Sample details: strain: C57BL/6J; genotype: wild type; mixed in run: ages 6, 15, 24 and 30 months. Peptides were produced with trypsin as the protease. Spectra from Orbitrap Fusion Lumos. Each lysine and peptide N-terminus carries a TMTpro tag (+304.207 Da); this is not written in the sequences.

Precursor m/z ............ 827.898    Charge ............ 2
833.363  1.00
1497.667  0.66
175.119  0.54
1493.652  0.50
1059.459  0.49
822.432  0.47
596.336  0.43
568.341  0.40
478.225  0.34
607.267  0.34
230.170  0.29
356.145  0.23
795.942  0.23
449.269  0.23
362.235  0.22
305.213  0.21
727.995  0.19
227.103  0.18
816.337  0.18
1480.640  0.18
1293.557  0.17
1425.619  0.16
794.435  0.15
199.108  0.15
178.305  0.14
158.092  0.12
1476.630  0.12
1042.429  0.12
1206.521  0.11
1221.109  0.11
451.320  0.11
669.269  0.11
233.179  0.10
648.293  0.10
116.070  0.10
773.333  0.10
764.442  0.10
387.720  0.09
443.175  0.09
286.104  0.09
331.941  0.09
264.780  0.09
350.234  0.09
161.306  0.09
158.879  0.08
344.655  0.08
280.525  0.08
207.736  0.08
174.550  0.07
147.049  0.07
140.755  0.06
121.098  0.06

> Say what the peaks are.
175.119 (y1 +R); 478.225 (y4 +SSE); 607.267 (y5 +E); 833.363 (y7 +PE); 1059.459 (y9 +PE); 1206.521 (y10 +F); 1293.557 (y11 +S); 362.235 (b1 +G); 449.269 (b2 +S); 596.336 (b3 +F); 822.432 (b5 +PE); 158.092 (y1-NH3); 816.337 (y7-NH3); 1042.429 (y9-NH3); 568.341 (a3); 794.435 (a5); 199.108 (int. PE-CO); 227.103 (int. PE); 356.145 (int. EPE); 443.175 (int. PEES); 669.269 (int. PEPEES); 305.213 (tag ion)

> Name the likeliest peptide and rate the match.
GSFPEPEESSER - 99%

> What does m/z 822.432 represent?
The signal at m/z 822.432 is annotated b5: the first 5 residues (GSFPE), charge 1+.

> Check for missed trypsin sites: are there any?
Missed sites: 0.

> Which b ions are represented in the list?
b1, b2, b3 and b5.

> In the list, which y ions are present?
y1, y4, y5, y7, y9, y10 and y11.